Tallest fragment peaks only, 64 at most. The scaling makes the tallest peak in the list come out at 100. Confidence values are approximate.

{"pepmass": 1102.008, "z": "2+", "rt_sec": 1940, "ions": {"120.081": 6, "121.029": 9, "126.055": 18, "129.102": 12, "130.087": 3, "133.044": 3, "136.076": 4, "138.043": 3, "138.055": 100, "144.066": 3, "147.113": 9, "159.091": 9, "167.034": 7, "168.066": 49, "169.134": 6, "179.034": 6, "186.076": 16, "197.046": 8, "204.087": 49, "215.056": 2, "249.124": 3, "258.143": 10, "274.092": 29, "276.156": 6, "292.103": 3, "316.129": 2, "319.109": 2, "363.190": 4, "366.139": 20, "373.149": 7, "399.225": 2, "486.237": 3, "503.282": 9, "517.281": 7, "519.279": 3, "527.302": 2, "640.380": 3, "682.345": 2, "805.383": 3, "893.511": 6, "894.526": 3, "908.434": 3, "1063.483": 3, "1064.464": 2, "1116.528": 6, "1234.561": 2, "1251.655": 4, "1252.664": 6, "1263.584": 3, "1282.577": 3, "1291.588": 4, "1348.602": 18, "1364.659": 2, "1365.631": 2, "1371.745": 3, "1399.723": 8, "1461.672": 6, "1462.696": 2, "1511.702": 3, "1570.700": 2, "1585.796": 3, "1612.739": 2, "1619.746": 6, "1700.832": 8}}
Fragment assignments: 120.081 = immonium F, 129.102 = y1-H2O+, 130.087 = y1-NH3+, 147.113 = y1+, 249.124 = a2+, 258.143 = y2-H2O+, 276.156 = y2+, 363.190 = y3+, 373.149 = b3-H2O+, 908.434 = y8+, 1116.528 = y10+, 1263.584 = y11+, 1364.659 = y12+, 1511.702 = y13+, 1612.739 = y14+
Proposed sequence: EFNAETFTFHADICTLSEK
Assignment confidence: fairly high
Close rivals: none
Matched intensity: 14% | Backbone bonds with an ion: 9 of 18 | Protein's organism: Homo sapiens | Stretches of unproven order: E1-E5, H10-A11, D12-L16

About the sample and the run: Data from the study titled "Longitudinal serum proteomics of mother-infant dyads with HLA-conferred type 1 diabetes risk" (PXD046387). The sample is from Homo sapiens. Proteolysis: trypsin. Instrument = Q Exactive HF; fragmentation = HCD.